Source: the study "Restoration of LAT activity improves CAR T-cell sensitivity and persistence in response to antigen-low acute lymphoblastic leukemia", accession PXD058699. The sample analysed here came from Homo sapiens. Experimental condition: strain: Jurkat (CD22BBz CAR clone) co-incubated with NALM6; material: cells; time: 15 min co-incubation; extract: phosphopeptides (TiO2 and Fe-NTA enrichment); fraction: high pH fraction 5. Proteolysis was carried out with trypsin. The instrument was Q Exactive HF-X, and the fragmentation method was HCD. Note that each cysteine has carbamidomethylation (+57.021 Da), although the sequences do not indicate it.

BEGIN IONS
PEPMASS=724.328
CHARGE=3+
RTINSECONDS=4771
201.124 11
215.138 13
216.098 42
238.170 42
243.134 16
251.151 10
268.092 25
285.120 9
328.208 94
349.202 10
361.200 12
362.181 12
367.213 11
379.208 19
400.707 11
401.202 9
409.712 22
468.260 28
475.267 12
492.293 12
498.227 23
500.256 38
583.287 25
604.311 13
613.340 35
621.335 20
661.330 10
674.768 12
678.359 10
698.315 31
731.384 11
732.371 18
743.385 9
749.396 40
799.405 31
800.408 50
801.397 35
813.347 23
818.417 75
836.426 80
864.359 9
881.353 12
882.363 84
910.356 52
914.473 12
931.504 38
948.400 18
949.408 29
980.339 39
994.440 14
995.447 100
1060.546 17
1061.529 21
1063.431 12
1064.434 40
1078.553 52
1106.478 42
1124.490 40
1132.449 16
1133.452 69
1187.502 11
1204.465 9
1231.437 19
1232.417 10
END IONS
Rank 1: QLHLEGASLELS[+79.9663]DDDTESK[+4.0251]
Posterior probability: 0.99
Calculated mass: 2169.9617 Da
Explained intensity: 59%
Cleavages seen: 14 of 18
Protein: Myosin-10 (MYH10, P35580)
Location: 1945-1963
Precursor neutral mass: 2169.962 Da
Order not fixed by the main ion series: Q1-H3, L9-E10, S18-K19
Fragment ions: y2 at 238.17; y3 at 367.21; y4 at 468.26; y5 at 583.29; y6 at 698.32; y7 at 813.35; y8 at 980.34; b3 at 379.21; b4 at 492.29; b5 at 621.34; b6 at 678.36; b7 at 749.40; b8 at 836.43; b10 at 1078.55; y3-H2O at 349.20; y8-H3PO4 at 882.36; y9-H3PO4 at 995.45; y9-H3PO4²⁺ at 498.23; y10-H3PO4 at 1124.49; y10-H2O at 1204.47; b3-H2O at 361.20; b3-NH3 at 362.18; b5-NH3 at 604.31; b6-NH3 at 661.33; b7-H2O at 731.38; b7-NH3 at 732.37; b8-H2O at 818.42; b8-H2O²⁺ at 409.71; b9-H2O at 931.50; b10-H2O at 1060.55; b10-NH3 at 1061.53; internal SL at 201.12; internal LE-CO at 215.14; internal GAS at 216.10; internal LE at 243.13; internal LH at 251.15; internal ASLE at 401.20